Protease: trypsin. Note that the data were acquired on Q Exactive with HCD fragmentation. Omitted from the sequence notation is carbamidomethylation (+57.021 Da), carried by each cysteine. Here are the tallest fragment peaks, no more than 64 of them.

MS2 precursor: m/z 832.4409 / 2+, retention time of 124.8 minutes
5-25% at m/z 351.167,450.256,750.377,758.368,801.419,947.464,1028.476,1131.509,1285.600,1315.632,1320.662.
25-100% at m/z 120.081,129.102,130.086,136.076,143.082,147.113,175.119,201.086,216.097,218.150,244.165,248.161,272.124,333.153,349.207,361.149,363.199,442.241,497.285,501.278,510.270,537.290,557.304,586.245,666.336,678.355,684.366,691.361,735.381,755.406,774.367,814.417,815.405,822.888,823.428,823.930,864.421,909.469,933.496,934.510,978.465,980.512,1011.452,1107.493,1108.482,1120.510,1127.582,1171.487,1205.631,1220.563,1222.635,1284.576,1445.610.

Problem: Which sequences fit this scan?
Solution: RLGDLEAPQFSTTTK
P(correct): 0.90
Could also be: none

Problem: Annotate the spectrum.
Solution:
| m/z | ion |
|---|---|
| 147.113 | y1+ |
| 248.161 | y2+ |
| 349.207 | y3+ |
| 450.256 | y4+ |
| 537.290 | y5+ |
| 909.469 | y8+ |
| 1222.635 | y11+ |
| 442.241 | b4+ |
| 684.366 | b6+ |
| 755.406 | b7+ |
| 980.512 | b9+ |
| 1127.582 | b10+ |
| 129.102 | y1-H2O+ |
| 130.086 | y1-NH3+ |
| 750.377 | b14-H2O++ |
| 823.428 | precursor-H2O++ |
| 823.930 | precursor-NH3++ |
| 120.081 | imm. F |

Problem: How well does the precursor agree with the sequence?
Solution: Taking 832.4361 as the calculated m/z, the error equals +5.7 ppm.

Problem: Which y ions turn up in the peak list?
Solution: y1, y2, y3, y4, y5, y8 and y11.